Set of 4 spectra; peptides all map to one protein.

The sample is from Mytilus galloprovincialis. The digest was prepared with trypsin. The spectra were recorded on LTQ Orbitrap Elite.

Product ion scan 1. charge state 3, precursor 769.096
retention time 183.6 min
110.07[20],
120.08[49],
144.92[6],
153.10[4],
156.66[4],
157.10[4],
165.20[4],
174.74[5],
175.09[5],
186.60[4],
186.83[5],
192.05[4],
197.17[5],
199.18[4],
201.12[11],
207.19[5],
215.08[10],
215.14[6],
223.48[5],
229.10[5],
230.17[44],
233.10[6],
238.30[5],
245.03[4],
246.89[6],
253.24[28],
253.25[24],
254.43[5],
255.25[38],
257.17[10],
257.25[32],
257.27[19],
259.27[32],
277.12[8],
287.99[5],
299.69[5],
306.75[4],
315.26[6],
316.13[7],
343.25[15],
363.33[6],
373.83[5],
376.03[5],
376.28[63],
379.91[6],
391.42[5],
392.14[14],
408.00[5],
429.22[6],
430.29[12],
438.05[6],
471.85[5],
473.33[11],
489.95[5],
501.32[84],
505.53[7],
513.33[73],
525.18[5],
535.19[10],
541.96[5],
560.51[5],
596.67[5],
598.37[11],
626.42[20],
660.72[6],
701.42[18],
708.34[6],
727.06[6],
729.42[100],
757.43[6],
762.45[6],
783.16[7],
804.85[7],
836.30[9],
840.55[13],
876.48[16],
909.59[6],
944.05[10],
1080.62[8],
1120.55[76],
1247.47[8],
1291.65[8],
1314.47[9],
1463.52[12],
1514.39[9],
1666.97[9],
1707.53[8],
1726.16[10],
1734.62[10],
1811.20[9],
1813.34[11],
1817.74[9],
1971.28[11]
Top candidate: [+229.1629]-LSAPMFEDITMTLIHK[+229.1629] (prob. 0.99)
Fragment matches: 729.42 (b5), 501.32 (b3), 1120.55 (b8), 513.33 (y2), 376.28 (y1), 120.08 (imm F), 230.17 (intact tag), 626.42 (y3), 110.07 (imm H), 701.42 (a5), 876.48 (b6), 343.25 (b1), 392.14 (int. FED), 840.55 (y5), 430.29 (b2), 598.37 (b4), 473.33 (a3), 257.17 (y2^2), 215.08 (int. TM-H2O), 277.12 (int. FE), 315.26 (a1), 233.10 (int. TM), 215.14 (int. IT), 229.10 (int. PM)

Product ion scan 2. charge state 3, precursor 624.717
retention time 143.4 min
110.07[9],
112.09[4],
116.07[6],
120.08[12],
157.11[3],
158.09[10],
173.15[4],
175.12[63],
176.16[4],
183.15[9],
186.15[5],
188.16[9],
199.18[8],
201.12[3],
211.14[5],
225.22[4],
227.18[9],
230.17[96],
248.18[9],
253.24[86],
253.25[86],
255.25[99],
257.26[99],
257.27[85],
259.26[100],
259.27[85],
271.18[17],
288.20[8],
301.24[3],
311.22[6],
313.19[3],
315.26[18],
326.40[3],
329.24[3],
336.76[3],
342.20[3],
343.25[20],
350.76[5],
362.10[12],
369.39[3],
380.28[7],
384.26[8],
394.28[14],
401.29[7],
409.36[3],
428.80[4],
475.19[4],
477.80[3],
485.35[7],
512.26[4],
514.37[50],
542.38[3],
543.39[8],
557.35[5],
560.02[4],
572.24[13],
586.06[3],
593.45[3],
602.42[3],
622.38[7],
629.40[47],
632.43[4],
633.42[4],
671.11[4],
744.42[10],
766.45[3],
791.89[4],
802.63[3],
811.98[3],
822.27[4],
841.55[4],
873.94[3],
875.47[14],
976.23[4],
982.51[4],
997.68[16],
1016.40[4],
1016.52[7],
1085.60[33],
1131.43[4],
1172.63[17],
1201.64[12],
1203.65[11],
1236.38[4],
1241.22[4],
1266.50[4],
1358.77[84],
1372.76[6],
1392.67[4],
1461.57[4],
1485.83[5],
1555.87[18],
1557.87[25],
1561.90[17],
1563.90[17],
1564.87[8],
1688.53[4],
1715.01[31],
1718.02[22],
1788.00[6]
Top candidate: [+229.1629]-IK[+229.1629]SPLMDDILLR (prob. 0.99)
Fragment matches: 230.17 (intact tag), 1358.77 (b8), 175.12 (y1), 514.37 (y4), 629.40 (y5), 1085.60 (y9), 343.25 (b1), 315.26 (a1), 1172.63 (y10), 271.18 (y2-NH3), 997.68 (b5), 875.47 (y7), 394.28 (b3^2), 572.24 (int. PLMDD), 362.10 (int. MDD), 158.09 (y1-NH3), 744.42 (y6), 384.26 (y3-NH3), 288.20 (y2), 622.38 (b7^2), 401.29 (y3), 350.76 (b2^2), 475.19 (int. LMDD), 112.09 (imm R-NH3), 157.11 (y1-H2O), 342.20 (int. DIL)

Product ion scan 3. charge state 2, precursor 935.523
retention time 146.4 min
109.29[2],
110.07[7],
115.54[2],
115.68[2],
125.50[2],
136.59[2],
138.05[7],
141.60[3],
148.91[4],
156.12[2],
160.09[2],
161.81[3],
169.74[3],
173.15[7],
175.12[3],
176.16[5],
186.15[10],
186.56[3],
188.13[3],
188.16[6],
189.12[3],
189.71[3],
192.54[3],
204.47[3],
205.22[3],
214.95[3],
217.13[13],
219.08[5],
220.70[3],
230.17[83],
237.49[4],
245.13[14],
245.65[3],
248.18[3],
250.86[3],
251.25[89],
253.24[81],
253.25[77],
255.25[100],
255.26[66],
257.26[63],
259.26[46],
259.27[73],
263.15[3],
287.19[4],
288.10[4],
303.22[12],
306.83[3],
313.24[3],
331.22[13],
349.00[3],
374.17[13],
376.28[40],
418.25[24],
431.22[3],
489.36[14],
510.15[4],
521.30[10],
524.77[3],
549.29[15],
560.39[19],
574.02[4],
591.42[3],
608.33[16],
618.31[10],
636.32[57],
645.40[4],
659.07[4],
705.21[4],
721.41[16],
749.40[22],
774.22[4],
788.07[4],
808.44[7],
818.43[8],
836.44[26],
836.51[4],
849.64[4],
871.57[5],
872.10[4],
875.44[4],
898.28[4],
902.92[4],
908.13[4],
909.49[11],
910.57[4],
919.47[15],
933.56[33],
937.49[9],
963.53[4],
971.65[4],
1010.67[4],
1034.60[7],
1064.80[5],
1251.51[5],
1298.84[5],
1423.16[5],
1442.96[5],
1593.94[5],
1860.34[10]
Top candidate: [+229.1629]-TSMSISTPFEALK[+229.1629] (prob. 0.99)
Fragment matches: 230.17 (intact tag), 636.32 (b4), 376.28 (y1), 933.56 (y6), 836.44 (b6), 418.25 (b2), 749.40 (b5), 560.39 (y3), 608.33 (a4), 721.41 (a5), 919.47 (b7-H2O), 549.29 (b3), 489.36 (y2), 331.22 (b1), 374.17 (int. PFE), 303.22 (a1), 909.49 (a7), 618.31 (b4-H2O), 521.30 (a3), 937.49 (b7), 818.43 (b6-H2O), 808.44 (a6), 1034.60 (y7), 836.51 (y5)

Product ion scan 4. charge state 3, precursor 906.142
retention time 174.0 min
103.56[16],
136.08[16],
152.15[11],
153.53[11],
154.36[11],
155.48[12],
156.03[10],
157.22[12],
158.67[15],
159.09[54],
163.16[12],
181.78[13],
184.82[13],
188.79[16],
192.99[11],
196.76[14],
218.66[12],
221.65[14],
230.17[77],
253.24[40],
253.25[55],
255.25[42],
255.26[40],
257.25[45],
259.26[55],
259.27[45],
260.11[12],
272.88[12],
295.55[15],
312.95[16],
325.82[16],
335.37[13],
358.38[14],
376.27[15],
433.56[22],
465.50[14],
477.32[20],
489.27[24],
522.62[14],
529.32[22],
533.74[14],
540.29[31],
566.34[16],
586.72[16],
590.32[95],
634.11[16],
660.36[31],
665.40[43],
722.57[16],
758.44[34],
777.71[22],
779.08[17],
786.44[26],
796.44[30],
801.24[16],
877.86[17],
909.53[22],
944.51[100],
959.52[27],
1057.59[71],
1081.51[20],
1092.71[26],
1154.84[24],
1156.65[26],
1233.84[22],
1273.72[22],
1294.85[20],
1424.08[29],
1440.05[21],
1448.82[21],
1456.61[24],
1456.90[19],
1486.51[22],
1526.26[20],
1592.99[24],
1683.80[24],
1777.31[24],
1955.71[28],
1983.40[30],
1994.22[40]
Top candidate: [+229.1629]-MQTPVTGLVQMNYDLMSTTK[+229.1629] (prob. 0.99)
Fragment matches: 944.51 (b7), 590.32 (b3), 230.17 (intact tag), 1057.59 (b8), 665.40 (y4), 758.44 (a5), 796.44 (y5), 786.44 (b5), 489.27 (b2), 909.53 (y6), 477.32 (y2), 136.08 (imm Y), 376.27 (y1)

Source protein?
Vitellogenin domain-containing protein (MGAL_10B060088, A0A8B6F476).